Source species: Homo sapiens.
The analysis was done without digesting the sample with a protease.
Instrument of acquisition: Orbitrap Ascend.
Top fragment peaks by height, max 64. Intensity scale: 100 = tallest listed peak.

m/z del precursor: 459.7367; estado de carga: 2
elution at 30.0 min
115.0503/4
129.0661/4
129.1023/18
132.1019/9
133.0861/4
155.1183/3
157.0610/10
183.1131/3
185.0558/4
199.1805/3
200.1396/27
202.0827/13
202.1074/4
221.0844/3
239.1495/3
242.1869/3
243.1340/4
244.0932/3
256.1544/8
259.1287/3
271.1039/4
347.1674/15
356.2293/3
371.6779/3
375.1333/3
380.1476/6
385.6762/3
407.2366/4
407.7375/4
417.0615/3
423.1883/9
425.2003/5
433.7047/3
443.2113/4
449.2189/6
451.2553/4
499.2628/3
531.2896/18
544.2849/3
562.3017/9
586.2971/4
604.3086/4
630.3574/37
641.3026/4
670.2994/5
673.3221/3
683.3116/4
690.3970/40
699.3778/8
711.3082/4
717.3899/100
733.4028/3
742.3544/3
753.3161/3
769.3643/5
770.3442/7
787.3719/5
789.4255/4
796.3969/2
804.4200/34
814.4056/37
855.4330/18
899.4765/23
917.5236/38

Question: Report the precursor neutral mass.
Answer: The m/z less the proton mass (1.00728), all multiplied by 2, is 917.459 Da.

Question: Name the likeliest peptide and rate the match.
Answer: NSSVRNEL
Probability: 99%

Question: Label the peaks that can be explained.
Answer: 717.3899 = y6; 630.3574 = y5; 804.4200 = y7; 531.2896 = y4; 202.0827 = b2; 132.1019 = y1; 699.3778 = y6-H2O; 770.3442 = b7-NH3; 787.3719 = b7; 769.3643 = b7-H2O; 641.3026 = b6-NH3; 185.0558 = b2-NH3; 243.1340 = y2-H2O; 271.1039 = b3-H2O; 385.6762 = b7-NH3++; 244.0932 = internal-NE; 499.2628 = internal-VRNE; 544.2849 = b5

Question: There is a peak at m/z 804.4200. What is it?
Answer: For m/z 804.4200, the assignment is y7: the last 7 residues (SSVRNEL), charge 1+.

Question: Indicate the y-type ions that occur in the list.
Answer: y1, y4, y5, y6 and y7.

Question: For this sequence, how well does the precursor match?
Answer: Since the calculated m/z is 459.7356, the error works out to +2.4 ppm.